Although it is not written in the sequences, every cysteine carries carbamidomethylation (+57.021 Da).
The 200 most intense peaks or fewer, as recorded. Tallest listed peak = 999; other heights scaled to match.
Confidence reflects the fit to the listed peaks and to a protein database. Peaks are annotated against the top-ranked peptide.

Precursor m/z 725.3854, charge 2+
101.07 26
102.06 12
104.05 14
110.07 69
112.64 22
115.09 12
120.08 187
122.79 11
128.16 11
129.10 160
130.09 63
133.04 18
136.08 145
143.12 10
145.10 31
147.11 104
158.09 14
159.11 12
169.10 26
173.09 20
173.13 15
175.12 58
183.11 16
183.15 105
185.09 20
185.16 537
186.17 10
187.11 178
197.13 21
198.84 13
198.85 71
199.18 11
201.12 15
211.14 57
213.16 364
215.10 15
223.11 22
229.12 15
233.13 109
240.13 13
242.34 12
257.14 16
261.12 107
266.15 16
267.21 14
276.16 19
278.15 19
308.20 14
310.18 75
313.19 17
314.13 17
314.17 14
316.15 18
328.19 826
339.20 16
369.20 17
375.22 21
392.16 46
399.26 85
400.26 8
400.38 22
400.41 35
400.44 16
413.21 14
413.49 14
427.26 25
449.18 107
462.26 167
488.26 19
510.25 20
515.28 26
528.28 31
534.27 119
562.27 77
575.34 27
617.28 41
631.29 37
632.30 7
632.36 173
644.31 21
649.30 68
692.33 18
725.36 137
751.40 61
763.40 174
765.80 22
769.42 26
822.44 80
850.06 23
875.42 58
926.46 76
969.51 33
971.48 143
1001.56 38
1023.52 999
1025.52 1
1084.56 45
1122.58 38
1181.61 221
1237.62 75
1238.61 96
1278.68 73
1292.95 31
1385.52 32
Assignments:
- y1, 147.11
- y2, 276.16
- y3, 375.22
- y4, 462.26
- y5, 575.34
- y6, 632.36
- y7, 763.40
- y8, 926.46
- y9, 1023.52
- y10, 1122.58
- y11, 1237.62
- b2, 213.16
- b3, 328.19
- b4, 427.26
- y1-H2O, 129.10
- y1-NH3, 130.09
- b3-H2O, 310.18
- a2, 185.16
- a4, 399.26
- internal-SV-CO, 159.11
- internal-SV-H2O, 169.10
- internal-IS-CO, 173.13
- internal-IS-H2O, 183.11
- internal-SV, 187.11
- internal-VP, 197.13
- internal-IS, 201.12
- internal-VD, 215.10
- internal-VE, 229.12
- internal-PY-CO, 233.13
- internal-PY, 261.12
- internal-VDV, 314.17
- internal-SVE, 316.15
- internal-PYM, 392.16
- internal-PYMG, 449.18
- internal-PYMGI, 562.27
- internal-PYMGIS, 649.30
- immonium E, 102.06
- immonium M, 104.05
- immonium Y, 136.08
- a2 13C, 186.17
- a4 13C, 400.26
Proposed sequence: LVDVPYMGISVEK
Certainty: 99%
Alternatives: none
Mods: none | Molecular formula: C66H108N14O20S | Theoretical neutral mass: 1448.7585 Da | Error: -1.6 ppm | Explained intensity: 67% | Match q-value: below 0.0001 | Protein: long-chain-fatty-acid--CoA ligase (A0A3Q0KRY0) | Taxon: Schistosoma mansoni | Residues the ladder does not order: L1-V2

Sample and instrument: The sample was taken from Schistosoma mansoni. Cleaved with trypsin.